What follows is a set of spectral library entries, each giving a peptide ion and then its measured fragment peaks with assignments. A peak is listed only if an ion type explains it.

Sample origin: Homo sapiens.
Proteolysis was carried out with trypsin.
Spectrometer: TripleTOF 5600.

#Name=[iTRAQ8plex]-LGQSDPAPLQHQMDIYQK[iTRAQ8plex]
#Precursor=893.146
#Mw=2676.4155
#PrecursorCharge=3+
110.0722 ... 37 [immonium H]
169.0976 ... 11 [internal PA]
211.1421 ... 18 [internal PL]
390.3022 ... 11 [a_1]
418.2976 ... 71 [b_1]
451.3168 ... 37 [y_1]
475.3148 ... 20 [b_2]
603.3680 ... 15 [b_3]
742.4455 ... 35 [y_3]
805.4413 ... 100 [b_5]
852.9474 ... 11 [y_11(2+)]
855.5076 ... 11 [y_4]
973.5341 ... 55 [b_7]
1101.6068 ... 17 [y_6]
1311.7255 ... 13 [b_10]
1366.6902 ... 11 [y_8]
2677.4380 ... 20 [precursor]
Match confidence: near certain

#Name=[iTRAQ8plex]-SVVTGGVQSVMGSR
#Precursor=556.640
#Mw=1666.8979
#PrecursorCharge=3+
158.0930 ... 20 [y_1-NH3]
175.1191 ... 59 [y_1]
319.1698 ... 43 [y_3]
392.2411 ... 100 [b_1]
450.2165 ... 91 [y_4]
473.3033 ... 36 [b_2-H2O]
491.3038 ... 71 [b_2]
549.2877 ... 48 [y_5]
590.3701 ... 72 [b_3]
636.3206 ... 46 [y_6]
691.4417 ... 12 [b_4]
748.4500 ... 12 [b_5]
764.3722 ... 57 [y_7]
805.4713 ... 91 [b_6]
904.5344 ... 35 [b_7]
920.4706 ... 16 [y_9]
1078.5493 ... 16 [y_11]
Match confidence: near certain